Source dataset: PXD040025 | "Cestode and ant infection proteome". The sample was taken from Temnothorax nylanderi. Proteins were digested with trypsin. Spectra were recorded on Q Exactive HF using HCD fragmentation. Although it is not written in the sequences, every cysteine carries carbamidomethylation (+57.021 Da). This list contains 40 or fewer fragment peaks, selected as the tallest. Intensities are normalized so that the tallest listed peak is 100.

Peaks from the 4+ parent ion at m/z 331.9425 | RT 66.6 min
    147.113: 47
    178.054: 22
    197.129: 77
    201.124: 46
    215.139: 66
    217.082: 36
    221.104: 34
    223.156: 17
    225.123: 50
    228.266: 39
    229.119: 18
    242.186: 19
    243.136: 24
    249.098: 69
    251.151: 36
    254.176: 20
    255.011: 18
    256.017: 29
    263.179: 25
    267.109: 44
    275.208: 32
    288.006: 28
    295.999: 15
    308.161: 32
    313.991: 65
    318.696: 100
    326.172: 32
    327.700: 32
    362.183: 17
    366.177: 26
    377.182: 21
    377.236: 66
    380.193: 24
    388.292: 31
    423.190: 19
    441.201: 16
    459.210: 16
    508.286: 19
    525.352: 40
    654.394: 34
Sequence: ELTDLVEHLKK
Reliability: confident, 99%
Modifications: none
Monoisotopic mass: 1323.7398 Da
Mass error: +0.8 ppm
Backbone bonds with an ion: 8 of 10
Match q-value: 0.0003
Observed mass: 1323.741 Da
Order not fixed by the main ion series: E1-L2, T3-D4
Assigned peaks: 147.113 y1 | 275.208 y2 | 388.292 y3 | 525.352 y4 | 263.179 y4^2 | 654.394 y5 | 327.700 y5^2 | 377.236 y6^2 | 243.136 b2 | 459.210 b4 | 318.696 y5-H2O^2 | 225.123 b2-H2O | 326.172 b3-H2O | 441.201 b4-H2O | 215.139 a2 | 201.124 internal DL-CO | 217.082 internal TD | 223.156 internal HL-CO | 229.119 internal DL | 242.186 internal LK | 249.098 internal EH-H2O | 251.151 internal HL | 267.109 internal EH | 362.183 internal EHL-H2O | 366.177 internal VEH | 380.193 internal EHL | 508.286 internal EHLK